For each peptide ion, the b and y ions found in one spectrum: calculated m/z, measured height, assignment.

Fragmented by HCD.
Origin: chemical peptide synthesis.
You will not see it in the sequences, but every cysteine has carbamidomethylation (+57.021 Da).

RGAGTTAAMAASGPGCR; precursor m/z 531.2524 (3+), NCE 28
175.119: 30 <y1>
245.116: 130 <y4^2>
273.626: 50 <y5^2>
308.164: 100 <b7^2>
317.142: 60 <y6^2>
343.683: 340 <b8^2>
352.661: 30 <y7^2>
392.171: 30 <y3>
409.203: 340 <b9^2>
444.721: 450 <b10^2>
453.700: 20 <y9^2>
480.240: 50 <b11^2>
489.224: 410 <y4>
523.756: 30 <b12^2>
544.284: 60 <b6>
546.245: 580 <y5>
615.321: 240 <b7>
633.277: 740 <y6>
686.358: 1000 <b8>
704.314: 580 <y7>
775.352: 330 <y8>
817.398: 420 <b9>
888.436: 180 <b10>
906.392: 90 <y9>
959.473: 60 <b11>
977.429: 20 <y10>
1046.505: 20 <b12>
1103.526: 20 <b13>

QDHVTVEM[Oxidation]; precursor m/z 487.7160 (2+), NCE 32
166.053: 1000 <y1>
295.096: 60 <y2>
381.152: 200 <b3>
480.220: 130 <b4>
581.268: 110 <b5>
680.336: 110 <b6>
809.379: 80 <b7>

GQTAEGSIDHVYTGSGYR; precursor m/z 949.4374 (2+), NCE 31
175.119: 243 <y1>
186.087: 432 <b2>
287.135: 351 <b3>
358.172: 108 <b4>
395.204: 54 <y3>
482.236: 54 <y4>
520.251: 189 <y9^2>
539.257: 270 <y5>
640.305: 406 <y6>
706.334: 243 <y13^2>
770.855: 162 <y14^2>
803.368: 1000 <y7>
806.374: 162 <y15^2>
856.897: 378 <y16^2>
902.437: 324 <y8>
996.438: 216 <b10>
1039.496: 676 <y9>
1095.506: 297 <b11>
1154.522: 514 <y10>
1267.607: 216 <y11>
1354.639: 81 <y12>
1411.660: 406 <y13>
1540.703: 81 <y14>

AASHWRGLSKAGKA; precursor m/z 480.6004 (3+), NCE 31
143.081: 300 <b2>
218.150: 60 <y2>
230.114: 60 <b3>
275.171: 90 <y3>
346.208: 110 <y4>
355.180: 40 <b6^2>
537.314: 390 <y10^2>
547.796: 100 <b10^2>
583.315: 70 <b11^2>
605.844: 330 <y11^2>
611.826: 90 <b12^2>
649.360: 1000 <y12^2>
684.878: 310 <y13^2>

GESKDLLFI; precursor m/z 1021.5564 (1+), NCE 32
187.071: 80 <b2>
274.103: 70 <b3>
279.170: 50 <y2>
402.198: 120 <b4>
517.225: 780 <b5>
630.309: 1000 <b6>
743.393: 790 <b7>
748.460: 50 <y6>
835.492: 40 <y7>
890.462: 400 <b8>

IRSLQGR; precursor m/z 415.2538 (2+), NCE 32
175.119: 530 <y1>
232.140: 90 <y2>
270.192: 190 <b2>
357.224: 80 <b3>
358.712: 150 <y6^2>
360.199: 80 <y3>
470.309: 250 <b4>
473.283: 90 <y4>
560.315: 1000 <y5>
598.367: 200 <b5>
655.389: 180 <b6>

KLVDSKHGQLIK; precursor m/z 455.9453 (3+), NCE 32
147.113: 1000 <y1>
187.144: 933 <y3^2>
242.186: 167 <b2>
260.197: 367 <y2>
341.255: 100 <b3>
348.214: 433 <y6^2>
373.281: 133 <y3>
412.261: 100 <y7^2>
455.777: 367 <y8^2>
456.282: 433 <b4>
497.277: 133 <b9^2>
501.340: 67 <y4>
513.291: 233 <y9^2>
543.314: 67 <b5>
553.819: 200 <b10^2>
558.361: 633 <y5>
562.825: 367 <y10^2>
610.362: 67 <b11^2>
619.367: 233 <y11^2>
671.409: 67 <b6>
695.420: 600 <y6>
823.515: 33 <y7>
910.547: 100 <y8>

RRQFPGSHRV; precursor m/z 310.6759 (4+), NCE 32
157.108: 190 <b2^2>
206.127: 270 <y3^2>
221.138: 1000 <b3^2>
249.643: 30 <y4^2>
274.187: 390 <y2>
294.672: 850 <b4^2>
313.210: 120 <b2>
326.680: 70 <y6^2>
343.198: 110 <b5^2>
371.709: 220 <b6^2>
400.214: 60 <y7^2>
411.246: 350 <y3>
415.225: 40 <b7^2>
441.268: 60 <b3>
498.278: 240 <y4>
555.300: 340 <y5>
652.353: 60 <y6>
742.411: 30 <b6>

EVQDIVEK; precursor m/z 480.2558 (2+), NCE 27
147.113: 250 <y1>
229.118: 200 <b2>
276.155: 360 <y2>
366.200: 270 <y6^2>
375.224: 560 <y3>
415.735: 80 <y7^2>
472.204: 20 <b4>
488.308: 260 <y4>
603.335: 990 <y5>
731.393: 1000 <y6>
830.462: 40 <y7>